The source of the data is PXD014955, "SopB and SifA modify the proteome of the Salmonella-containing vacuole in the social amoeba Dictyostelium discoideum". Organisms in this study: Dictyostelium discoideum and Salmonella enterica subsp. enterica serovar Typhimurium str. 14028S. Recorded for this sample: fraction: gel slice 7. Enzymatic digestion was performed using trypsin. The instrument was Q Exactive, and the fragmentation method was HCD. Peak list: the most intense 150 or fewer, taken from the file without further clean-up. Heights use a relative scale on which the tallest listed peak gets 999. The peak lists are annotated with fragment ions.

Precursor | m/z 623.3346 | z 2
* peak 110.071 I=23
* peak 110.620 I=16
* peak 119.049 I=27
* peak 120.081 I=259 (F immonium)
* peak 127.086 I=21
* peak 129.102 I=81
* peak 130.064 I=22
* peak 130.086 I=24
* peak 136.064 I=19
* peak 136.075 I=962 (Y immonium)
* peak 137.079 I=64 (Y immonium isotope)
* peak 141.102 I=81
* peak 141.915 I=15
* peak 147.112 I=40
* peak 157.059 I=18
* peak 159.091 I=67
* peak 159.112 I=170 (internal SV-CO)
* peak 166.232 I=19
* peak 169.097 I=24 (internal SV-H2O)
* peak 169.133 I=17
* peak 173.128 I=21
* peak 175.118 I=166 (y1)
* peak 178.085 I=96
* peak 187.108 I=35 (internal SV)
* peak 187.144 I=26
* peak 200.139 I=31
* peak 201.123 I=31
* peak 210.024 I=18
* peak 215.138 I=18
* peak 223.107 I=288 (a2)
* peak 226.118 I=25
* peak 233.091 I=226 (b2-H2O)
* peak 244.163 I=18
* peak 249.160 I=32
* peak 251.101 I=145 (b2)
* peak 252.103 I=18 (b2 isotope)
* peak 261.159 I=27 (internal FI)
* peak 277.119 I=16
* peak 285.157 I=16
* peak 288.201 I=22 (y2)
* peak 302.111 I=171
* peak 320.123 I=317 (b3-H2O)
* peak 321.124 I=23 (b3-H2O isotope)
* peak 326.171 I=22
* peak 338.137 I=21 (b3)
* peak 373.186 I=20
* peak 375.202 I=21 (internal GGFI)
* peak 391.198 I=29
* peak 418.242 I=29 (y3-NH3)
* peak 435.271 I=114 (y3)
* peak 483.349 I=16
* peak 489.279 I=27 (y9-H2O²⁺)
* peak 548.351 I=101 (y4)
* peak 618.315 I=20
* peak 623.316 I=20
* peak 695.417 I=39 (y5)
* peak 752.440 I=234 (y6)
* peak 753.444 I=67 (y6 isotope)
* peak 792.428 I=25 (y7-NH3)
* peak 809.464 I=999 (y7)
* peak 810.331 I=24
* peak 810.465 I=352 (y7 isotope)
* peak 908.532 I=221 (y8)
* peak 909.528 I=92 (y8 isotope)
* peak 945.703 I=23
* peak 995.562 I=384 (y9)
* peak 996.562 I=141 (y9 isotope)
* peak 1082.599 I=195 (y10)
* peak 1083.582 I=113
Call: YSSVGGFIFLR
Confidence: 99%
Lower-ranked matches: none
Modified residues: none | Mass error: -0.6 ppm | Matched intensity: 82% | From protein: Regulator of chromosome condensation domain-containing protein (DDB_G0269934, Q55CR5) | Protein's organism: Dictyostelium discoideum